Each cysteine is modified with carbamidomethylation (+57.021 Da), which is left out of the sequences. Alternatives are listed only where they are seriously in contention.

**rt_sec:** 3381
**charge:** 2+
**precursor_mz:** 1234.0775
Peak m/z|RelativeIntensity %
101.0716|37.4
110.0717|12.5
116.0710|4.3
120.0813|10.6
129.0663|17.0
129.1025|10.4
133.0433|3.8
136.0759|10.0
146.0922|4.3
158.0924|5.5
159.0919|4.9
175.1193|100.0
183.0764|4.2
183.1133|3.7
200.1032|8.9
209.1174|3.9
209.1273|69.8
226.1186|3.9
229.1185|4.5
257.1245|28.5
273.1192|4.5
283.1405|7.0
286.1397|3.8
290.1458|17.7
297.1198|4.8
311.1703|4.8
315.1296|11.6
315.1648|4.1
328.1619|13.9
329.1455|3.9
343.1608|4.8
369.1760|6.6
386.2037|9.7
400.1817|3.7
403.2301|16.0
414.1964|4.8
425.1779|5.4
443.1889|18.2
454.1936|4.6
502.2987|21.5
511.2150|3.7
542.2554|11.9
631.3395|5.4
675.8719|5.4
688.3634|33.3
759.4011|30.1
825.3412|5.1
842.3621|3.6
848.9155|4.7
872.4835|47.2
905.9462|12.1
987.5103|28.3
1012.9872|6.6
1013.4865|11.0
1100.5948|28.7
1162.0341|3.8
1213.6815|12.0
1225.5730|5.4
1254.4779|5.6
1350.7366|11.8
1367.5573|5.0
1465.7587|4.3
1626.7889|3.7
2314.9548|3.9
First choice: GAQADVDNACDHLLDLAGEVIDR
Confidence: 99%
Other possibilities: none close
PTMs: only the fixed ones
Theoretical neutral mass: 2466.1445 Da
Error: -1.6 ppm
Share of listed intensity explained: 78%
Order not shown by the fragments: G1-A2
Ion assignments:
y1 175.1193
y2 290.1458
y3 403.2301
y4 502.2987
y5 631.3395
y6 688.3634
y7 759.4011
y8 872.4835
y9 987.5103
y10 1100.5948
y11 1213.6815
y12 1350.7366
y12++ 675.8719
y13 1465.7587
y15++ 848.9155
y16++ 905.9462
y18++ 1012.9872
b2 129.0663
b3 257.1245
b4 328.1619
b5 443.1889
b6 542.2554
b9 842.3621
b12 1254.4779
b13 1367.5573
y1-NH3 158.0924
y2-NH3 273.1192
y3-NH3 386.2037
b5-H2O 425.1779
b9-NH3 825.3412
a2 101.0716
prec-NH3++ 1225.5730
internal AQ 200.1032
internal LD 229.1185
internal ADV 286.1397
internal QAD 315.1296
internal VDN 329.1455
internal VDNA 400.1817
internal QADV 414.1964
Imm-H 110.0717
Imm-C(cam) 133.0433
y18++ isotope 1013.4865

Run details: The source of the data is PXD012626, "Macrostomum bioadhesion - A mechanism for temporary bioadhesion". The sample originates from Macrostomum lignano. The sample: strain: DV1. enzyme=trypsin. MS2 spectra: HCD, acquired on Q Exactive.